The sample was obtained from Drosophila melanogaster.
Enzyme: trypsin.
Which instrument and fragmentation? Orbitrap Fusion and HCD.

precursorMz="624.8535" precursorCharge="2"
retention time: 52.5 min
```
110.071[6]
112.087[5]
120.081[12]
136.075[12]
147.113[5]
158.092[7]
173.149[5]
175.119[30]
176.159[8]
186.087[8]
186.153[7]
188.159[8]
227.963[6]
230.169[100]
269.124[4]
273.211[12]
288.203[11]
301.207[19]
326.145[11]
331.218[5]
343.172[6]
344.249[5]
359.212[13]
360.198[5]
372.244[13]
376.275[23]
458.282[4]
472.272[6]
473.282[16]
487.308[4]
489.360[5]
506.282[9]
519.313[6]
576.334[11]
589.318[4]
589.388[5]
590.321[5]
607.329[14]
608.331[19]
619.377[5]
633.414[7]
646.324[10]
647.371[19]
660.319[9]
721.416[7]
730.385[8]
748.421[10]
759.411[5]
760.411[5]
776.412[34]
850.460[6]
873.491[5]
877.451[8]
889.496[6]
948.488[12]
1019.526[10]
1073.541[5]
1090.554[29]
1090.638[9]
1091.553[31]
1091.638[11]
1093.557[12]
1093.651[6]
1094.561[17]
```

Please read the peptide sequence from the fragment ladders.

A precursor at m/z 624.8535 with charge 2+ means a neutral mass of 1247.692 Da.

y-ion series, C-terminus onward, starting at 19.018 (water plus a proton):
y1 175.119: +156.101 = R
y3 360.198: +185.079 = possibly A + N, or G + Q (order not shown)
y4 473.282: +113.084 = L/I
y 730.385: +257.103 = possibly A + W, or C(+57.02) + P, or E + Q (order not shown)
y 877.451: +147.066 = F
y 948.488: +71.037 = A
Remainder from the last y ion to MH+: 300.21 = A with the terminal +229.16

Reading the b ions from the N-terminus, with a proton (1.007) as the start:
b1 301.207: +300.200 = A with the terminal +229.16
b2 372.244: +71.037 = A
b3 519.313: +147.069 = F
b4 576.334: +57.021 = G
b5 647.371: +71.037 = A
b6 776.412: +129.041 = E
b7 889.496: +113.084 = L/I
Difference between MH+ less water and the last b ion: 341.19 = residues left unassigned

Putting the steps together: (tmt)-AAFGAEL<185.079>R. This is not a full sequence. L is written for L/I.

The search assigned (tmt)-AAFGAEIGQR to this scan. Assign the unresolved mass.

GQ weighs 185.080, for the gap of 185.079.
Calculated mass 1247.683 Da; observed 1247.692 Da.

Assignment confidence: 0.90
Peaks accounted for: 230.169: tag ion | 776.412: b6 | 175.119: y1 | 647.371: b5 | 301.207: b1 | 473.282: y4 | 372.244: b2 | 120.081: immonium F | 273.211: a1 | 948.488: y9 | 576.334: b4 | 748.421: a6 | 730.385: y7 | 877.451: y8 | 158.092: y1-NH3 | 343.172: y3-NH3 | 519.313: b3 | 889.496: b7 | 112.087: immonium R-NH3 | 619.377: a5 | 344.249: a2 | 360.198: y3